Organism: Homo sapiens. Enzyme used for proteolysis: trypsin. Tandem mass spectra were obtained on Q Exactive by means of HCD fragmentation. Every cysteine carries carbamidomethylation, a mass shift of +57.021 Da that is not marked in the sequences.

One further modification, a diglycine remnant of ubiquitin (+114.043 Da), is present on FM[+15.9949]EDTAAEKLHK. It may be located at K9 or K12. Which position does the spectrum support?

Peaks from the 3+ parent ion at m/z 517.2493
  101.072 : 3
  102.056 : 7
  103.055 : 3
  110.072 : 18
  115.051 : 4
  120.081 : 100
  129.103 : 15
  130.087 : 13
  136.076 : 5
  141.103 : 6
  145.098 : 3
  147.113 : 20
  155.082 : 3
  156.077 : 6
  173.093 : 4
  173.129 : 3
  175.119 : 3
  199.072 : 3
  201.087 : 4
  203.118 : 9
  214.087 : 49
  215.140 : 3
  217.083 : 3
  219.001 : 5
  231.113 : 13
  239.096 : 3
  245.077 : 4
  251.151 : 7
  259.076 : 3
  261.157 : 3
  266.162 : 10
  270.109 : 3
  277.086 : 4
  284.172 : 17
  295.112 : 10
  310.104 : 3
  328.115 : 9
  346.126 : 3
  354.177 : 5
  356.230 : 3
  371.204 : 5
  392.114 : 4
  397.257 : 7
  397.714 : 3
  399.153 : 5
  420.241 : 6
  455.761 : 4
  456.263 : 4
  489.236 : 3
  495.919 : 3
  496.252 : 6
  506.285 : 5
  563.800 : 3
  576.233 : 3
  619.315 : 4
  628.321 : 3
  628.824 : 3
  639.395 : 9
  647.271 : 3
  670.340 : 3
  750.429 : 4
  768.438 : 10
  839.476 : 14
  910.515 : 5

Assigned site K9: FM[+15.9949]EDTAAEK[+114.0429]LHK. A fit to y1 at 147.113, y2 at 284.172 and y3 at 397.257 is obtained with K9 and not with K12.

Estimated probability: 99%
Fragment assignments:
120.081,imm. F
147.113,y1
110.072,imm. H
284.172,y2
129.103,y1-H2O
839.476,y6
130.087,y1-NH3
231.113,b2-CH4SO
768.438,y5
295.112,b2
266.162,y2-H2O
328.115,internal EDT-H2O
639.395,y4
102.056,imm. E
251.151,internal LH
397.257,y3
496.252,parent-CH4SO³⁺ M+1
420.241,y6²⁺
506.285,y8²⁺
910.515,y7
245.077,internal ED
750.429,y5-H2O
456.263,y7²⁺ M+1
392.114,internal M[+15.9949]ED
173.093,internal TA
277.086,internal M[+15.9949]E
201.087,internal AE
619.315,y10-H2O²⁺
455.761,y7²⁺
628.824,y10²⁺ M+1
563.800,y9²⁺
628.321,y10²⁺
495.919,parent-CH4SO³⁺
145.098,internal TA-CO
217.083,internal DT
259.076,internal M[+15.9949]E-H2O
356.230,internal K[+114.0429]L
199.072,internal DT-H2O
647.271,b6-CH4SO
346.126,internal EDT
155.082,internal TA-H2O
576.233,b5-CH4SO